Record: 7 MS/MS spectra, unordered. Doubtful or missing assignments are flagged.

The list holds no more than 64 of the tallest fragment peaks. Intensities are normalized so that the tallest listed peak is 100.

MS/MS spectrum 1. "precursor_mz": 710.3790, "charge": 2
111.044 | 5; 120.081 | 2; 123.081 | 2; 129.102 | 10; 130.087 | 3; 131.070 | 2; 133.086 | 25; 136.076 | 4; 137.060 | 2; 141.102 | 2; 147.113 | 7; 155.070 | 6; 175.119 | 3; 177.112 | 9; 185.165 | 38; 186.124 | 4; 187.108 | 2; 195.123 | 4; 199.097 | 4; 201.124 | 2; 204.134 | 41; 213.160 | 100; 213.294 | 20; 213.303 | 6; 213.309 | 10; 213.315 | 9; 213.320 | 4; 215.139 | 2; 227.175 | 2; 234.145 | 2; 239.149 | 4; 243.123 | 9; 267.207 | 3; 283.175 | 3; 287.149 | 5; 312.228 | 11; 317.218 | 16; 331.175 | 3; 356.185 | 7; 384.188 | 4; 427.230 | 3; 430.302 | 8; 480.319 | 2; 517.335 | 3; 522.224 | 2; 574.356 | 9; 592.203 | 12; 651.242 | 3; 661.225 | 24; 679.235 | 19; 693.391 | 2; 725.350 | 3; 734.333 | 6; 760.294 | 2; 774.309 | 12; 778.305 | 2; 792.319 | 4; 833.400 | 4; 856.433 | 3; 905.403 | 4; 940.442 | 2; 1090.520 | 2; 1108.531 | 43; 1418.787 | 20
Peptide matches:
* LVVPASQC(triox)GSLIGK (confidence 0.90)
Formula: C60H106N16O21S; Precursor mass error: -0.3 ppm; Order taken from the database: L1-V2, P4-A5, S6-Q7
Explained peaks:
111.044 | 5 ?; 120.081 | 2 ?; 123.081 | 2 ?; 129.102 | 10 y1-H2O; 130.087 | 3 y1-NH3; 131.070 | 2 ?; 133.086 | 25 ?; 136.076 | 4 ?; 137.060 | 2 ?; 141.102 | 2 ?; 147.113 | 7 y1; 155.070 | 6 ?; 175.119 | 3 ?; 177.112 | 9 ?; 185.165 | 38 a2; 186.124 | 4 y2-H2O; 187.108 | 2 y2-NH3; 195.123 | 4 ?; 199.097 | 4 ?; 201.124 | 2 internal SL; 204.134 | 41 y2; 213.160 | 100 b2; 213.294 | 20 ?; 213.303 | 6 ?; 213.309 | 10 ?; 213.315 | 9 ?; 213.320 | 4 ?; 215.139 | 2 ?; 227.175 | 2 internal LI; 234.145 | 2 ?; 239.149 | 4 ?; 243.123 | 9 ?; 267.207 | 3 ?; 283.175 | 3 ?; 287.149 | 5 ?; 312.228 | 11 b3; 317.218 | 16 y3; 331.175 | 3 ?; 356.185 | 7 ?; 384.188 | 4 internal PASQ; 427.230 | 3 ?; 430.302 | 8 y4; 480.319 | 2 b5; 517.335 | 3 y5; 522.224 | 2 ?; 574.356 | 9 y6; 592.203 | 12 internal PASQC(triox)G; 651.242 | 3 ?; 661.225 | 24 ?; 679.235 | 19 ?; 693.391 | 2 ?; 725.350 | 3 y7; 734.333 | 6 ?; 760.294 | 2 ?; 774.309 | 12 ?; 778.305 | 2 ?; 792.319 | 4 ?; 833.400 | 4 ?; 856.433 | 3 ?; 905.403 | 4 ?; 940.442 | 2 y9; 1090.520 | 2 y11-H2O; 1108.531 | 43 y11; 1418.787 | 20 ?

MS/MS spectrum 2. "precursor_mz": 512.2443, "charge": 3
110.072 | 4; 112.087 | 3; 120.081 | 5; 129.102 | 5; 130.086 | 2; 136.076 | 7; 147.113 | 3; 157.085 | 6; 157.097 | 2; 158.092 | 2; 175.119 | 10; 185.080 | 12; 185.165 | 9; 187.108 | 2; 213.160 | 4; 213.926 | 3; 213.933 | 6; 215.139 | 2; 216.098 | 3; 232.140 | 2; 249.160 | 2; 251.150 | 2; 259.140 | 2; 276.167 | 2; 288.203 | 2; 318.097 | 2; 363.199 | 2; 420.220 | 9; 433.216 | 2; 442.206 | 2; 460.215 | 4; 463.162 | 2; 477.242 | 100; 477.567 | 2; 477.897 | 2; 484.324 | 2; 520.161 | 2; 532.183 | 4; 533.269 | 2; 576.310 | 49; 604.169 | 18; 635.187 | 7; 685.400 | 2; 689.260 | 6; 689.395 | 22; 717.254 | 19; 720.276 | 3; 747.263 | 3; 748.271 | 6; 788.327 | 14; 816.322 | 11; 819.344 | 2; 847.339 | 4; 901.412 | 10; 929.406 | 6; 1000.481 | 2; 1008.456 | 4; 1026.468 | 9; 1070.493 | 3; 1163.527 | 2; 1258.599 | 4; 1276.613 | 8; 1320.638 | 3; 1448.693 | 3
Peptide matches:
* SQIHDIVLVGGSTR with an iron(III) ion in place of three protons (+52.911 Da); the site is not settled (confidence 0.90)
Explained peaks:
110.072 | 4 H immonium; 112.087 | 3 R-NH3 immonium; 120.081 | 5 ?; 129.102 | 5 internal VG-CO; 130.086 | 2 ?; 136.076 | 7 ?; 147.113 | 3 ?; 157.085 | 6 ?; 157.097 | 2 internal VG; 158.092 | 2 y1-NH3; 175.119 | 10 y1; 185.080 | 12 ?; 185.165 | 9 internal IV-CO; 187.108 | 2 ?; 213.160 | 4 internal IV; 213.926 | 3 ?; 213.933 | 6 ?; 215.139 | 2 ?; 216.098 | 3 b2; 232.140 | 2 ?; 249.160 | 2 ?; 251.150 | 2 internal IH; 259.140 | 2 y2-NH3; 276.167 | 2 y2; 288.203 | 2 ?; 318.097 | 2 ?; 363.199 | 2 y3; 420.220 | 9 y4; 433.216 | 2 ?; 442.206 | 2 ?; 460.215 | 4 y5-NH3; 463.162 | 2 ?; 477.242 | 100 y5; 477.567 | 2 ?; 477.897 | 2 ?; 484.324 | 2 ?; 520.161 | 2 ?; 532.183 | 4 ?; 533.269 | 2 ?; 576.310 | 49 y6; 604.169 | 18 ?; 635.187 | 7 ?; 685.400 | 2 ?; 689.260 | 6 ?; 689.395 | 22 y7; 717.254 | 19 ?; 720.276 | 3 ?; 747.263 | 3 b6; 748.271 | 6 ?; 788.327 | 14 ?; 816.322 | 11 ?; 819.344 | 2 ?; 847.339 | 4 ?; 901.412 | 10 ?; 929.406 | 6 ?; 1000.481 | 2 ?; 1008.456 | 4 ?; 1026.468 | 9 ?; 1070.493 | 3 ?; 1163.527 | 2 ?; 1258.599 | 4 ?; 1276.613 | 8 ?; 1320.638 | 3 ?; 1448.693 | 3 ?

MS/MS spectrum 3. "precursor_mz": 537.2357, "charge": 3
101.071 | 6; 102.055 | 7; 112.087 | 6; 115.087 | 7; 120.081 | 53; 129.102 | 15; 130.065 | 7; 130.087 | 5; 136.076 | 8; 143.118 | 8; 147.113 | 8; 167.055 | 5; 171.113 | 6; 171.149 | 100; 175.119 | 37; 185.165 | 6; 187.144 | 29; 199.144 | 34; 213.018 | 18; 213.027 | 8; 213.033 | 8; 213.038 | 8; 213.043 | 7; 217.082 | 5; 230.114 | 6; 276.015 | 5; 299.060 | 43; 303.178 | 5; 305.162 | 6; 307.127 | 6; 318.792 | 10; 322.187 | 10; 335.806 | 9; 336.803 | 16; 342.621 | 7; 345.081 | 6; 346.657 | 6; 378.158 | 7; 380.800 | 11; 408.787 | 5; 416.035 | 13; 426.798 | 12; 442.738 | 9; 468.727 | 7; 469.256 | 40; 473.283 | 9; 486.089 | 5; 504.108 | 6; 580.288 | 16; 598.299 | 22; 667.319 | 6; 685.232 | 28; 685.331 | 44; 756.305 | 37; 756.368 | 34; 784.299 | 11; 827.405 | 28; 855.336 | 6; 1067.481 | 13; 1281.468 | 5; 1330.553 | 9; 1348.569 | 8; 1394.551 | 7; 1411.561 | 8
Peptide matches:
* VVIGM(ox)DVAASEFFR + an iron(III) ion in place of three protons (+52.911 Da) (site open) (confidence 0.90)
Explained peaks:
101.071 | 6 ?; 102.055 | 7 E immonium; 112.087 | 6 R-NH3 immonium; 115.087 | 7 ?; 120.081 | 53 F immonium; 129.102 | 15 ?; 130.065 | 7 ?; 130.087 | 5 ?; 136.076 | 8 ?; 143.118 | 8 internal IG-CO; 147.113 | 8 ?; 167.055 | 5 ?; 171.113 | 6 internal IG; 171.149 | 100 a2; 175.119 | 37 y1; 185.165 | 6 ?; 187.144 | 29 ?; 199.144 | 34 b2; 213.018 | 18 ?; 213.027 | 8 ?; 213.033 | 8 ?; 213.038 | 8 ?; 213.043 | 7 ?; 217.082 | 5 internal SE; 230.114 | 6 internal AAS; 276.015 | 5 ?; 299.060 | 43 ?; 303.178 | 5 ?; 305.162 | 6 y2-NH3; 307.127 | 6 ?; 318.792 | 10 ?; 322.187 | 10 y2; 335.806 | 9 ?; 336.803 | 16 ?; 342.621 | 7 ?; 345.081 | 6 ?; 346.657 | 6 ?; 378.158 | 7 ?; 380.800 | 11 ?; 408.787 | 5 ?; 416.035 | 13 ?; 426.798 | 12 ?; 442.738 | 9 ?; 468.727 | 7 ?; 469.256 | 40 y3; 473.283 | 9 ?; 486.089 | 5 internal IGM(ox)D(fe); 504.108 | 6 ?; 580.288 | 16 y4-H2O; 598.299 | 22 y4; 667.319 | 6 y5-H2O; 685.232 | 28 ?; 685.331 | 44 y5; 756.305 | 37 ?; 756.368 | 34 y6; 784.299 | 11 ?; 827.405 | 28 y7; 855.336 | 6 ?; 1067.481 | 13 ?; 1281.468 | 5 ?; 1330.553 | 9 ?; 1348.569 | 8 ?; 1394.551 | 7 ?; 1411.561 | 8 y12

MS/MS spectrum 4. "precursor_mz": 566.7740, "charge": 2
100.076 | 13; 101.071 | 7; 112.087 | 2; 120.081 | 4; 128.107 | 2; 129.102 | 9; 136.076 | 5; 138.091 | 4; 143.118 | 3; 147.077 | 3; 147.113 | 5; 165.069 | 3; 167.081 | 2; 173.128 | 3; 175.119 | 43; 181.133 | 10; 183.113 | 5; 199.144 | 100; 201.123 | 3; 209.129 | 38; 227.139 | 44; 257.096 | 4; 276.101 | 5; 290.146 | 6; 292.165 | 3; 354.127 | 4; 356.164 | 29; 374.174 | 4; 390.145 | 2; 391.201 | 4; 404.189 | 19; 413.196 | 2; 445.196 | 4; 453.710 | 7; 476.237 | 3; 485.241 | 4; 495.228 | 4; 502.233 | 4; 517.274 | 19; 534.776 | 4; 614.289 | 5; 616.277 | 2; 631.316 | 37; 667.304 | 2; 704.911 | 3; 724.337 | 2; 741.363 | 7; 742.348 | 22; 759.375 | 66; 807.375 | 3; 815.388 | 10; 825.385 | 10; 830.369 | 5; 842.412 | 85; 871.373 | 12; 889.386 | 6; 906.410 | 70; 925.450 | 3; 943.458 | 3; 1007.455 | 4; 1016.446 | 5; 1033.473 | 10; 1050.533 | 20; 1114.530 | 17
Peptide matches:
* (+26)-VTM(ox)QNLNDR (confidence 0.70)
Explained peaks:
100.076 | 13 ?; 101.071 | 7 Q immonium; 112.087 | 2 R-NH3 immonium; 120.081 | 4 ?; 128.107 | 2 ?; 129.102 | 9 ?; 136.076 | 5 ?; 138.091 | 4 ?; 143.118 | 3 ?; 147.077 | 3 ?; 147.113 | 5 ?; 165.069 | 3 ?; 167.081 | 2 ?; 173.128 | 3 ?; 175.119 | 43 y1; 181.133 | 10 ?; 183.113 | 5 ?; 199.144 | 100 a2; 201.123 | 3 ?; 209.129 | 38 b2-H2O; 227.139 | 44 b2; 257.096 | 4 ?; 276.101 | 5 internal M(ox)Q; 290.146 | 6 y2; 292.165 | 3 ?; 354.127 | 4 ?; 356.164 | 29 b3-H2O; 374.174 | 4 b3; 390.145 | 2 internal M(ox)QN; 391.201 | 4 ?; 404.189 | 19 y3; 413.196 | 2 ?; 445.196 | 4 y7-NH3(2+); 453.710 | 7 y7(2+); 476.237 | 3 ?; 485.241 | 4 ?; 495.228 | 4 y8-H2O(2+); 502.233 | 4 b4; 517.274 | 19 y4; 534.776 | 4 precursor-CH4SO(2+); 614.289 | 5 y5-NH3; 616.277 | 2 b5; 631.316 | 37 y5; 667.304 | 2 ?; 704.911 | 3 ?; 724.337 | 2 ?; 741.363 | 7 y6-H2O; 742.348 | 22 y6-NH3; 759.375 | 66 y6; 807.375 | 3 ?; 815.388 | 10 ?; 825.385 | 10 b7-H2O; 830.369 | 5 ?; 842.412 | 85 y7-CH4SO; 871.373 | 12 ?; 889.386 | 6 y7-NH3; 906.410 | 70 y7; 925.450 | 3 ?; 943.458 | 3 y8-CH4SO; 1007.455 | 4 y8; 1016.446 | 5 ?; 1033.473 | 10 ?; 1050.533 | 20 ?; 1114.530 | 17 ?

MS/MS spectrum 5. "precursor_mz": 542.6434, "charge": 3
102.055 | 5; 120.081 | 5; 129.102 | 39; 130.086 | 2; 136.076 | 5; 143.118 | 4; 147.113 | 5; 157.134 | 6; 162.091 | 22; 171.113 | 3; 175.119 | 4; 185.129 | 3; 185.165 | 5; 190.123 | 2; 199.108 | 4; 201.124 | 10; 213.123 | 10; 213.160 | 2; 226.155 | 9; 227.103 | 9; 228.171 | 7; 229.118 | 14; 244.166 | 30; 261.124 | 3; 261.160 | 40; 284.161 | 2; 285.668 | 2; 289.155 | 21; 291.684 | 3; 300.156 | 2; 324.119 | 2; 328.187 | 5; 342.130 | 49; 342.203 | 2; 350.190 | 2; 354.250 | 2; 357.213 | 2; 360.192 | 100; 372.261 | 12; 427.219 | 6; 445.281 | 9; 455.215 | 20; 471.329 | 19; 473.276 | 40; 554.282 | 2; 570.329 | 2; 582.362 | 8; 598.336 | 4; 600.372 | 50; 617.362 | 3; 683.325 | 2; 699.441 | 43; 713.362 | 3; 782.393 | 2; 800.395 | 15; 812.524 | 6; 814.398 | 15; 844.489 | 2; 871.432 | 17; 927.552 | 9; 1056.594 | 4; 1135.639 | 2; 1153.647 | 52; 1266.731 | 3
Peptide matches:
* (+26)-VYALPEDLVEVKPK (confidence 0.90)
Precursor mass error: +0.5 ppm; Order taken from the database: V1-Y2
Explained peaks:
102.055 | 5 E immonium; 120.081 | 5 ?; 129.102 | 39 y1-H2O; 130.086 | 2 y1-NH3; 136.076 | 5 Y immonium; 143.118 | 4 ?; 147.113 | 5 y1; 157.134 | 6 internal AL-CO; 162.091 | 22 ?; 171.113 | 3 ?; 175.119 | 4 ?; 185.129 | 3 internal AL; 185.165 | 5 internal LV-CO; 190.123 | 2 ?; 199.108 | 4 internal PE-CO; 201.124 | 10 internal DL-CO; 213.123 | 10 ?; 213.160 | 2 internal LV; 226.155 | 9 y2-H2O; 227.103 | 9 internal PE; 228.171 | 7 internal VK; 229.118 | 14 internal DL; 244.166 | 30 y2; 261.124 | 3 ?; 261.160 | 40 a2; 284.161 | 2 ?; 285.668 | 2 ?; 289.155 | 21 b2; 291.684 | 3 y5-H2O(2+); 300.156 | 2 ?; 324.119 | 2 internal PED-H2O; 328.187 | 5 internal DLV; 342.130 | 49 internal PED; 342.203 | 2 internal LVE; 350.190 | 2 ?; 354.250 | 2 y3-H2O; 357.213 | 2 internal EVK; 360.192 | 100 b3; 372.261 | 12 y3; 427.219 | 6 ?; 445.281 | 9 a4; 455.215 | 20 internal LPED; 471.329 | 19 y4; 473.276 | 40 b4; 554.282 | 2 internal PEDLV; 570.329 | 2 b5; 582.362 | 8 y5-H2O; 598.336 | 4 ?; 600.372 | 50 y5; 617.362 | 3 ?; 683.325 | 2 internal PEDLVE; 699.441 | 43 y6; 713.362 | 3 ?; 782.393 | 2 ?; 800.395 | 15 ?; 812.524 | 6 y7; 814.398 | 15 b7; 844.489 | 2 ?; 871.432 | 17 ?; 927.552 | 9 y8; 1056.594 | 4 y9; 1135.639 | 2 y10-H2O; 1153.647 | 52 y10; 1266.731 | 3 y11

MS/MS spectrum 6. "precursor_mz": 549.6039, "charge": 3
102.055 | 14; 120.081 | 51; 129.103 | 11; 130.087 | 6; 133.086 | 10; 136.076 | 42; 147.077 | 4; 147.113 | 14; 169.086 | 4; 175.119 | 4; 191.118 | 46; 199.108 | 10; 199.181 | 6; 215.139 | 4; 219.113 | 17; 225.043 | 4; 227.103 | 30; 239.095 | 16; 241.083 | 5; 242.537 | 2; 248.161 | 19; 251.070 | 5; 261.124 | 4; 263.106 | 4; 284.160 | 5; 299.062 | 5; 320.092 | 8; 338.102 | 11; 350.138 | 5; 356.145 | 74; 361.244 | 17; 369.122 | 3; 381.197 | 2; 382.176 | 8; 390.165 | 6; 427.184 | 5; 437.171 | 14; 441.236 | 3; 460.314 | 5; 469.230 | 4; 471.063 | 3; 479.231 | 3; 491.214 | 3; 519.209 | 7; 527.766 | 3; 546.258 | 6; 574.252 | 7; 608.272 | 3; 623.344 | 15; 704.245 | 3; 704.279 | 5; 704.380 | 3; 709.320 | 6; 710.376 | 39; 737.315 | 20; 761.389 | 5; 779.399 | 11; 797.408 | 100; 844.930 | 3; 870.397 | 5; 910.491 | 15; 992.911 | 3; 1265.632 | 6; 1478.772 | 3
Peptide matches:
* AFYPEEISSM(diox)VLTK (confidence 0.90)
Formula: C74H115N15O25S; Precursor mass error: -0.6 ppm; Order taken from the database: A1-F2
Explained peaks:
102.055 | 14 E immonium; 120.081 | 51 F immonium; 129.103 | 11 y1-H2O; 130.087 | 6 y1-NH3; 133.086 | 10 ?; 136.076 | 42 Y immonium; 147.077 | 4 ?; 147.113 | 14 y1; 169.086 | 4 ?; 175.119 | 4 ?; 191.118 | 46 a2; 199.108 | 10 internal PE-CO; 199.181 | 6 ?; 215.139 | 4 internal LT; 219.113 | 17 b2; 225.043 | 4 ?; 227.103 | 30 internal PE; 239.095 | 16 ?; 241.083 | 5 ?; 242.537 | 2 ?; 248.161 | 19 y2; 251.070 | 5 internal SM(diox); 261.124 | 4 internal YP; 263.106 | 4 internal M(diox)V; 284.160 | 5 ?; 299.062 | 5 ?; 320.092 | 8 internal SSM(diox)-H2O; 338.102 | 11 internal SSM(diox); 350.138 | 5 internal SM(diox)V; 356.145 | 74 internal PEE; 361.244 | 17 y3; 369.122 | 3 ?; 381.197 | 2 ?; 382.176 | 8 b3; 390.165 | 6 internal YPE; 427.184 | 5 ?; 437.171 | 14 internal SSM(diox)V; 441.236 | 3 ?; 460.314 | 5 y4; 469.230 | 4 internal PEEI; 471.063 | 3 ?; 479.231 | 3 b4; 491.214 | 3 ?; 519.209 | 7 internal YPEE; 527.766 | 3 ?; 546.258 | 6 ?; 574.252 | 7 ?; 608.272 | 3 b5; 623.344 | 15 y5; 704.245 | 3 ?; 704.279 | 5 ?; 704.380 | 3 ?; 709.320 | 6 a6; 710.376 | 39 y6; 737.315 | 20 b6; 761.389 | 5 ?; 779.399 | 11 y7-H2O; 797.408 | 100 y7; 844.930 | 3 ?; 870.397 | 5 ?; 910.491 | 15 y8; 992.911 | 3 ?; 1265.632 | 6 y11; 1478.772 | 3 ?

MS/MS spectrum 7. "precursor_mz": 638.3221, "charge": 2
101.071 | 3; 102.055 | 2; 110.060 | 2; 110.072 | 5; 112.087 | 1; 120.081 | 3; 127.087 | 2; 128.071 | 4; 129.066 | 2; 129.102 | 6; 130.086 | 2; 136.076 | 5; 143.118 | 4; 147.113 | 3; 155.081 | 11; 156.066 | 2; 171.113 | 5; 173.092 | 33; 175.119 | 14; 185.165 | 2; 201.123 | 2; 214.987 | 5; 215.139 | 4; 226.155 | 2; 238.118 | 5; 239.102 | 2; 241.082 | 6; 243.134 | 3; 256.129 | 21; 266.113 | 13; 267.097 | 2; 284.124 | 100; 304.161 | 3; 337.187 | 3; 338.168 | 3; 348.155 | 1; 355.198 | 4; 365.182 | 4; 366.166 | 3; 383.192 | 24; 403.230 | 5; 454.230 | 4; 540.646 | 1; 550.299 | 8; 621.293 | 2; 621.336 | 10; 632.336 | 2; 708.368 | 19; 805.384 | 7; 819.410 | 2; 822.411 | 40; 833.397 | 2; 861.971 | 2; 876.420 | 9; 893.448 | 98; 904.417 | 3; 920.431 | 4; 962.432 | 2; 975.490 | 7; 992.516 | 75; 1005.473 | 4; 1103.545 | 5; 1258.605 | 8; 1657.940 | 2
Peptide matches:
* (+26)-EQVANSAFVER (confidence 0.85)
Precursor mass error: +3.2 ppm; Order taken from the database: none
Explained peaks:
101.071 | 3 Q immonium; 102.055 | 2 E immonium; 110.060 | 2 ?; 110.072 | 5 ?; 112.087 | 1 R-NH3 immonium; 120.081 | 3 F immonium; 127.087 | 2 ?; 128.071 | 4 a1; 129.066 | 2 ?; 129.102 | 6 ?; 130.086 | 2 ?; 136.076 | 5 ?; 143.118 | 4 internal VA-CO; 147.113 | 3 ?; 155.081 | 11 ?; 156.066 | 2 b1; 171.113 | 5 internal VA; 173.092 | 33 ?; 175.119 | 14 y1; 185.165 | 2 ?; 201.123 | 2 ?; 214.987 | 5 ?; 215.139 | 4 ?; 226.155 | 2 ?; 238.118 | 5 ?; 239.102 | 2 ?; 241.082 | 6 ?; 243.134 | 3 ?; 256.129 | 21 a2; 266.113 | 13 b2-H2O; 267.097 | 2 b2-NH3; 284.124 | 100 b2; 304.161 | 3 y2; 337.187 | 3 ?; 338.168 | 3 ?; 348.155 | 1 ?; 355.198 | 4 a3; 365.182 | 4 b3-H2O; 366.166 | 3 b3-NH3; 383.192 | 24 b3; 403.230 | 5 y3; 454.230 | 4 b4; 540.646 | 1 ?; 550.299 | 8 y4; 621.293 | 2 ?; 621.336 | 10 y5; 632.336 | 2 ?; 708.368 | 19 y6; 805.384 | 7 y7-NH3; 819.410 | 2 ?; 822.411 | 40 y7; 833.397 | 2 ?; 861.971 | 2 ?; 876.420 | 9 y8-NH3; 893.448 | 98 y8; 904.417 | 3 ?; 920.431 | 4 ?; 962.432 | 2 ?; 975.490 | 7 y9-NH3; 992.516 | 75 y9; 1005.473 | 4 ?; 1103.545 | 5 y10-NH3; 1258.605 | 8 ?; 1657.940 | 2 ?

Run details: Sample source (organism): Homo sapiens. The sample was digested using trypsin. Mass spectrometer used: Q Exactive HF. These are deconvoluted peaks, so an ion of higher charge, the precursor included, can appear at its 1+ m/z.